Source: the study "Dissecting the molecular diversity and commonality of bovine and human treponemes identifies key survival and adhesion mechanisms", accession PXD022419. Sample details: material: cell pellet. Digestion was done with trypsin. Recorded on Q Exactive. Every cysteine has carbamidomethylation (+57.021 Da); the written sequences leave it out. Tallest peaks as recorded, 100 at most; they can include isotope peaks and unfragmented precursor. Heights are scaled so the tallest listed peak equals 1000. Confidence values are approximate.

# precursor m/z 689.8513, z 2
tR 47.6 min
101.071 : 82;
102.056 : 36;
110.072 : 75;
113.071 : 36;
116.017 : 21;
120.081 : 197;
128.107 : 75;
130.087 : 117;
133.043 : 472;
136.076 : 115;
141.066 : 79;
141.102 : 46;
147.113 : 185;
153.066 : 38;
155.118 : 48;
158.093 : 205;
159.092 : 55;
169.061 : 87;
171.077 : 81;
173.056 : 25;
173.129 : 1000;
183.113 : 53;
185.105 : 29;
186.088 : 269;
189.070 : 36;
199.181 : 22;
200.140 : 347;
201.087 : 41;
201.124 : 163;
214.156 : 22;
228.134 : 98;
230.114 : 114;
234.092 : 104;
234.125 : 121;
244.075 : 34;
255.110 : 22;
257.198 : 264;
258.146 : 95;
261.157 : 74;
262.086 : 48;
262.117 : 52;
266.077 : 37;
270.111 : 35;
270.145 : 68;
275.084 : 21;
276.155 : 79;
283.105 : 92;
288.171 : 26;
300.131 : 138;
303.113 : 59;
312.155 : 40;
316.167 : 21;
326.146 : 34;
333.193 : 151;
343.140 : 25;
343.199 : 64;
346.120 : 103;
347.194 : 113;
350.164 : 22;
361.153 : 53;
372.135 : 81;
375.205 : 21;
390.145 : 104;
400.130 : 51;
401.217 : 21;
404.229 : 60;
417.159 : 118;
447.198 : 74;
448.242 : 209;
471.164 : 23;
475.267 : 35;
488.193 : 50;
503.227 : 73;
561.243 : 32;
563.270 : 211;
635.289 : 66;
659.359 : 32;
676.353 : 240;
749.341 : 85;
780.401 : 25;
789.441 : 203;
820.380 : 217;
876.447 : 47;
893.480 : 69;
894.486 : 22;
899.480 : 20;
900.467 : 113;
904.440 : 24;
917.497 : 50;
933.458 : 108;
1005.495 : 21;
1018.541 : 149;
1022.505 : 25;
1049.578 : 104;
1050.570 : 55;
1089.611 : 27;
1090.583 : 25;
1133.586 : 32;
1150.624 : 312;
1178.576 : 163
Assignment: SICTQLIDTAEK [near certain, 99%]
Modifications: only the fixed ones
Mass error: +5.1 ppm
Intensity explained: 44%
Backbone bonds with an ion: 10 of 11
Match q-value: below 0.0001
From protein: Ubiquitin-like domain-containing protein (FUT82_09645, A0A0B7GT12)
Precursor neutral mass: 1377.688 Da
Order not shown by the fragments: S1-I2
Peak annotations:
a2+ 173.129
imm C(cam) 133.043
y6+ 676.353
y5+ 563.270
y4+ 448.242
y7+ 789.441
y1+ 147.113
y10+ 1178.576
b2+ 201.124
y9+ 1018.541
int DTAE 417.159
y1-NH3+ 130.087
y3+ 347.194
y8-NH3+ 900.467
int CTQ 390.145
y2-H2O+ 258.146
imm Q 101.071
int CTQ-H2O 372.135
y2+ 276.155
int ICTQ 503.227
int TQL 343.199
b3+ 361.153
b2-H2O+ 183.113
y8+ 917.497
imm E 102.056
b3-H2O+ 343.140
y8-H2O+ 899.480
Probably mixed in: NANFIANCAAWK/2 at m/z 690.33, with b2+ 186.088, b3+ 300.131, y2+ 333.193, y3+ 404.229, b4+ 447.198, y4+ 475.267, y6+ 749.341, y7+ 820.380, y8+ 933.458